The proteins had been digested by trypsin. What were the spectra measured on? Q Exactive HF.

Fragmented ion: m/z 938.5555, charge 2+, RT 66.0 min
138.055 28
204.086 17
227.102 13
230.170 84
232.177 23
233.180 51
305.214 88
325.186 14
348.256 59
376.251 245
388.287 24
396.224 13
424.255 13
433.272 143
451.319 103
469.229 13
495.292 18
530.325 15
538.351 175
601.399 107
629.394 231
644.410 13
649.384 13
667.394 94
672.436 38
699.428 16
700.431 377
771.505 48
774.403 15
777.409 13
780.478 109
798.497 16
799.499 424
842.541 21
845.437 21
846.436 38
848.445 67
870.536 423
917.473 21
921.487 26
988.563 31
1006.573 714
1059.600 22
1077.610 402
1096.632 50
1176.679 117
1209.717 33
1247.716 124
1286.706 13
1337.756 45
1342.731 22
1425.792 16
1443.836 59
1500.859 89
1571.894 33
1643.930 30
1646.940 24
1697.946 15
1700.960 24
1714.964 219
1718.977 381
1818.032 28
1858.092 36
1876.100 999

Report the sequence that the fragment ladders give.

The neutral mass is 1875.096 Da for the 2+ precursor at m/z 938.5555.

Here is the y series, read from the C-terminus and starting from water plus a proton (19.018):
y1 451.319: +432.301 = K(+304.21)
y2 538.351: +87.032 = S
y3 667.394: +129.043 = E
y4 780.478: +113.084 = L/I
y6 1006.573: +226.095 = possibly E + P (order not shown)
y7 1077.610: +71.037 = A
y8 1176.679: +99.069 = V
y9 1247.716: +71.037 = A
y11 1443.836: +196.120 = possibly P + V (order not shown)
y12 1500.859: +57.023 = G
Intact peptide (MH+) less the final y ion: 375.24 = A with the terminal +304.21

From a start of one proton (1.007), the b ions read from the N-terminal end:
b1 376.251: +375.244 = A with the terminal +304.21
b2 433.272: +57.021 = G
b3 530.325: +97.053 = P
b4 629.394: +99.069 = V
b5 700.431: +71.037 = A
b6 799.499: +99.068 = V
b7 870.536: +71.037 = A
b9 1096.632: +226.096 = possibly E + P (order not shown)
b10 1209.717: +113.085 = L/I
b12 1425.792: +216.075 = possibly D + T, or E + S (order not shown)
Between the last b ion and the whole peptide (MH+ - H2O): 432.30 = K(+304.21)

Result: (tmtpro)-AGPVAVA<gap 226.096>LESK(tmtpro), incomplete where a mass is shown. I and L are not distinguished.

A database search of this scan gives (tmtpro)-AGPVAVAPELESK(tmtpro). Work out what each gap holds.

226.096: PE, 226.095 by calculation
Peptide mass: 1875.096 Da (calculated).

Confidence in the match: near certain, 99%
Peak annotations: 227.102 [int PE], 305.214 [whole tag], 325.186 [int GPVA], 348.256 [a1], 376.251 [b1], 433.272 [b2], 451.319 [y1], 469.229 [int PELE], 530.325 [b3], 538.351 [y2], 601.399 [a4], 629.394 [b4], 649.384 [y3-H2O], 667.394 [y3], 672.436 [a5], 700.431 [b5], 771.505 [a6], 780.478 [y4], 799.499 [b6], 842.541 [a7], 870.536 [b7], 988.563 [y6-H2O], 1006.573 [y6], 1059.600 [y7-H2O], 1077.610 [y7], 1096.632 [b9], 1176.679 [y8], 1209.717 [b10], 1247.716 [y9], 1425.792 [b12], 1443.836 [y11], 1500.859 [y12], 1876.100 [precursor]